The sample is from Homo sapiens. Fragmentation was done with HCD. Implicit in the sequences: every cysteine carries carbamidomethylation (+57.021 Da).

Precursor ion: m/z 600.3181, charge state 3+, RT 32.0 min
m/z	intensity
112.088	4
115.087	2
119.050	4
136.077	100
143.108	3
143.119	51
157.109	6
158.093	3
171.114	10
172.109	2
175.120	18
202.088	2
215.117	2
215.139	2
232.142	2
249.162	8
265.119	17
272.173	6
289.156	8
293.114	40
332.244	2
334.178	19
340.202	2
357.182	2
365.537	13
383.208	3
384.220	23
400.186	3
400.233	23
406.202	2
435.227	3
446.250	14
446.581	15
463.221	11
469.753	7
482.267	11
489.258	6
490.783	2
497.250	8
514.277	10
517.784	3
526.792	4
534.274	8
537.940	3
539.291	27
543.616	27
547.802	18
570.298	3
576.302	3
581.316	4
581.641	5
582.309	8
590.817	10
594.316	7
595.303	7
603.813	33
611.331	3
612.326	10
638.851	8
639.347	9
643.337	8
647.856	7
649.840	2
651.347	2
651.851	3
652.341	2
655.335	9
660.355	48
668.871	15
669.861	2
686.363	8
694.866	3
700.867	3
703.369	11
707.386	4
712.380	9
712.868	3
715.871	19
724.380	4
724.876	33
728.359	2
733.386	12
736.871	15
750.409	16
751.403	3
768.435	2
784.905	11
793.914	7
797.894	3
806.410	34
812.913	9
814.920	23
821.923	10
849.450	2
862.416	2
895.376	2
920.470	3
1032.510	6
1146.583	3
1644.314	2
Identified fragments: {"112.088": "R-NH3 immonium", "136.077": "Y immonium", "143.119": "a2", "157.109": "y1-H2O", "158.093": "y1-NH3", "171.114": "b2", "175.120": "y1", "215.117": "y2-NH3", "232.142": "y2", "265.119": "internal YE-CO", "293.114": "internal YE", "334.178": "b3", "357.182": "internal IEN", "383.208": "y4-NH3", "384.220": "y7 2+", "400.233": "y4", "406.202": "internal LYE", "435.227": "a4", "463.221": "b4", "482.267": "y9-NH3 2+", "489.258": "y13 3+", "490.783": "y9 2+", "497.250": "y5-NH3", "514.277": "y5", "539.291": "y10-NH3 2+", "543.616": "y14 3+", "547.802": "y10 2+", "576.302": "b5", "594.316": "precursor-H2O 3+", "603.813": "y11-NH3 2+", "612.326": "y11 2+", "643.337": "b11 2+", "660.355": "y12-NH3 2+", "668.871": "y12 2+", "724.380": "y13-H2O 2+", "724.876": "y13-NH3 2+", "733.386": "y13 2+", "750.409": "y7-NH3", "806.410": "y14-NH3 2+", "812.913": "b15 2+", "814.920": "y14 2+", "1032.510": "b9"}
Possible peptides: {"GLYEIENGRPRNPAGR": "almost certain, 99%"}
Chemical formula: C76H123N27O24
Theoretical neutral mass: 1797.9234 Da
Error: +5.0 ppm
Backbone bonds with an ion: 11 of 15
Protein: ADP-ribose pyrophosphatase, mitochondrial (NUDT9, Q9BW91)
Residues: 138-153
Taxon: Homo sapiens
Neutral mass: 1797.932 Da
Order not shown by the fragments: G1-L2, G8-R9, P10-R11, P13-A14